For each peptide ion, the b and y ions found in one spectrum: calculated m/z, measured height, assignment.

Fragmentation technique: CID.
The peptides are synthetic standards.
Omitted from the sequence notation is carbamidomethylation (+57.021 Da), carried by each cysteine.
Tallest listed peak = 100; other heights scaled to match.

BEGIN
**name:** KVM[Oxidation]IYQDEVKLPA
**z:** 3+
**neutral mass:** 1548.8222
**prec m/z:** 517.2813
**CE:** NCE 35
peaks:
187.108;14.00 [y2] 188.107;2.00 [b3++] 228.171;2.00 [b2] 300.192;4.00 [y3] 326.180;4.00 [b5++]
328.703;2.00 [y6++] 375.206;8.00 [b3] 386.216;8.00 [y7++] 390.210;14.00 [b6++] 428.287;17.00 [y4]
447.723;13.00 [b7++] 450.245;6.00 [y8++] 488.290;20.00 [b4] 527.355;33.01 [y5] 531.777;5.00 [y9++]
561.779;12.00 [b9++] 588.319;2.00 [y10++] 625.826;11.00 [b10++] 651.353;15.00 [b5] 656.398;10.00 [y6]
682.368;100.00 [b11++] 771.425;21.00 [y7] 779.412;11.00 [b6] 894.439;4.00 [b7] 1023.482;2.00 [b8]
1122.550;1.00 [b9]
END

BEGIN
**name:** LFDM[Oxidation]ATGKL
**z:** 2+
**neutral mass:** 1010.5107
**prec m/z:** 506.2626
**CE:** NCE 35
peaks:
260.197;5.00 [y2] 261.160;24.00 [b2] 317.218;16.00 [y3] 376.187;13.00 [b3] 418.266;14.00 [y4]
440.715;27.00 [b8++] 449.721;12.00 [y8++] 489.303;11.00 [y5] 523.222;7.00 [b4] 594.259;12.00 [b5]
636.339;10.00 [y6] 695.307;18.01 [b6] 751.365;100.00 [y7] 752.328;38.99 [b7] 880.423;18.01 [b8]
898.434;13.00 [y8]
END

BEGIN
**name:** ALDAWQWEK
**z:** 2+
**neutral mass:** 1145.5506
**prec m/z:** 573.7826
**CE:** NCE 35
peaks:
185.128;15.00 [b2] 276.155;5.00 [y2] 300.155;24.00 [b3] 371.193;20.00 [b4] 388.690;5.00 [y5++]
462.235;27.00 [y3] 481.722;11.00 [y7++] 538.264;8.00 [y8++] 557.272;18.99 [b5] 590.293;32.01 [y4]
685.330;14.00 [b6] 776.373;68.99 [y5] 847.410;30.00 [y6] 871.410;7.00 [b7] 962.437;100.00 [y7]
1000.452;20.00 [b8]
END

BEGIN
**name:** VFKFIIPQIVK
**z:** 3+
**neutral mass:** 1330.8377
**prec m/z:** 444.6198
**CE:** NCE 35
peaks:
247.144;3.06 [b2] 261.657;1.02 [b4++] 292.692;40.82 [y5++] 318.199;2.04 [b5++] 349.234;5.10 [y6++]
359.265;2.04 [y3] 375.239;40.82 [b3] 487.324;3.06 [y4] 543.358;17.35 [y9++] 584.377;100.00 [y5]
593.373;2.04 [b10++] 616.892;5.10 [y10++] 635.392;23.47 [b5] 697.461;2.04 [y6] 748.476;15.31 [b6]
END

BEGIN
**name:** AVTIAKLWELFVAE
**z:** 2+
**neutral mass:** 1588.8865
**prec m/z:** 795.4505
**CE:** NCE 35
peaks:
318.166;4.00 [y3] 385.245;2.00 [b4] 442.274;1.00 [b8++] 456.282;2.00 [b5] 465.234;8.00 [y4]
563.337;5.00 [b10++] 578.318;8.00 [y5] 584.377;5.00 [b6] 636.871;34.01 [b11++] 686.405;48.00 [b12++]
697.461;7.00 [b7] 707.361;17.00 [y6] 710.398;8.00 [y12++] 721.924;100.00 [b13++] 759.932;7.00 [y13++]
883.540;12.00 [b8] 893.440;11.00 [y7] 1006.524;1.00 [y8] 1012.583;11.00 [b9] 1125.667;21.00 [b10]
1205.656;2.00 [y10] 1272.735;12.00 [b11] 1371.803;11.00 [b12] 1442.841;1.00 [b13]
END

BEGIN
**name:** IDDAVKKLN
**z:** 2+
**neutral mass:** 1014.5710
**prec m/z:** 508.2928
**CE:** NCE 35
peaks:
229.118;17.65 [b2] 246.145;3.92 [y2] 336.724;9.80 [y6++] 344.145;23.54 [b3] 374.240;19.60 [y3]
385.724;11.77 [b7++] 394.237;100.00 [y7++] 415.182;19.60 [b4] 442.266;33.33 [b8++] 451.751;39.21 [y8++]
502.335;23.54 [y4] 514.251;3.92 [b5] 601.403;13.72 [y5] 642.346;1.96 [b6] 672.440;11.77 [y6]
770.441;17.65 [b7] 787.467;15.69 [y7] 883.525;7.84 [b8] 902.494;1.96 [y8]
END

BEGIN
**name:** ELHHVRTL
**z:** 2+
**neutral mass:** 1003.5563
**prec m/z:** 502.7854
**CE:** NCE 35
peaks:
313.193;12.50 [y5++] 380.193;25.00 [b3] 381.722;100.00 [y6++] 386.714;6.25 [b6++] 389.251;25.00 [y3]
437.238;37.50 [b7++] 438.264;31.25 [y7++] 488.319;37.50 [y4] 616.320;6.25 [b5] 625.378;62.50 [y5]
873.469;6.25 [b7]
END

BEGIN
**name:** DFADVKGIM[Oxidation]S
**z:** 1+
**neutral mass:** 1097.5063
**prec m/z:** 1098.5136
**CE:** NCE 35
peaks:
334.140;2.00 [b3] 423.191;1.00 [y4] 449.167;15.00 [b4] 548.235;45.00 [b5] 551.286;26.00 [y5]
650.354;39.99 [y6] 676.330;6.00 [b6] 733.352;21.00 [b7] 765.381;11.00 [y7] 836.418;8.00 [y8]
846.436;100.00 [b8] 983.487;40.99 [y9] 993.471;62.99 [b9]
END

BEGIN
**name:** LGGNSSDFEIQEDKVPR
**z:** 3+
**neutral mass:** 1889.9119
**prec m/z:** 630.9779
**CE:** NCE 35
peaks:
228.134;2.00 [b3] 250.171;1.00 [y4++] 272.172;3.00 [y2] 342.177;4.00 [b4] 371.240;3.00 [y3]
429.209;2.00 [b5] 436.235;2.00 [y7++] 492.777;8.00 [y8++] 499.335;3.00 [y4] 557.299;4.00 [y9++]
614.362;5.00 [y5] 688.346;18.01 [y11++] 731.862;30.00 [y12++] 743.405;5.00 [y6] 775.378;48.00 [y13++]
832.400;11.00 [y14++] 860.910;68.02 [y15++] 871.463;5.00 [y7] 889.421;100.00 [y16++] 984.547;2.00 [y8]
END

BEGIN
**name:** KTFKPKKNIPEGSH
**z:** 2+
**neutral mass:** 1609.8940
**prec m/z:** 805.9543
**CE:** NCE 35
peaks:
300.130;10.39 [y3] 377.218;9.09 [b3] 505.313;23.38 [b4] 526.226;93.51 [y5] 553.801;9.09 [y10++]
602.366;1.30 [b5] 639.310;6.49 [y6] 656.393;7.79 [b11++] 684.904;11.69 [b12++] 691.383;14.28 [y12++]
728.420;27.27 [b13++] 730.461;15.59 [b6] 741.907;68.85 [y13++] 753.353;10.39 [y7] 858.556;14.28 [b7]
881.448;9.09 [y8] 972.599;12.99 [b8] 1009.543;2.60 [y9] 1085.683;100.00 [b9] 1106.595;100.00 [y10]
1182.736;2.60 [b10] 1234.690;11.69 [y11] 1311.778;23.38 [b11] 1368.800;5.19 [b12] 1381.759;3.90 [y12]
1455.832;10.39 [b13] 1482.806;5.19 [y13]
END

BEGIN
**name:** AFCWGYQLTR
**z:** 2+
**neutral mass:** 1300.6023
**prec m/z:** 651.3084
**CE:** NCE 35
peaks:
219.113;2.00 [b2] 276.167;10.00 [y2] 379.143;24.00 [b3] 389.251;11.00 [y3] 517.309;15.00 [y4]
542.256;100.00 [y8++] 565.223;7.00 [b4] 615.790;6.00 [y9++] 622.244;12.00 [b5] 680.373;15.00 [y5]
737.394;40.99 [y6] 785.308;10.00 [b6] 913.366;7.00 [b7] 923.473;49.00 [y7] 1026.450;12.00 [b8]
1083.504;16.00 [y8] 1127.498;8.00 [b9]
END

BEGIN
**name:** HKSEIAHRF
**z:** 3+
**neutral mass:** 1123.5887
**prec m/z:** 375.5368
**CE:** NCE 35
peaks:
166.086;2.11 [y1] 230.127;43.16 [y3++] 241.622;3.16 [b4++] 266.161;62.11 [b2] 298.164;98.93 [b5++]
322.187;57.91 [y2] 333.682;13.68 [b6++] 353.193;5.26 [b3] 402.212;15.78 [b7++] 430.225;46.31 [y7++]
459.246;100.00 [y3] 480.262;7.37 [b8++] 482.236;26.32 [b4] 494.272;66.31 [y8++] 530.283;96.83 [y4]
595.320;7.37 [b5] 643.367;5.26 [y5] 666.357;6.32 [b6] 772.410;1.05 [y6] 859.442;1.05 [y7]
END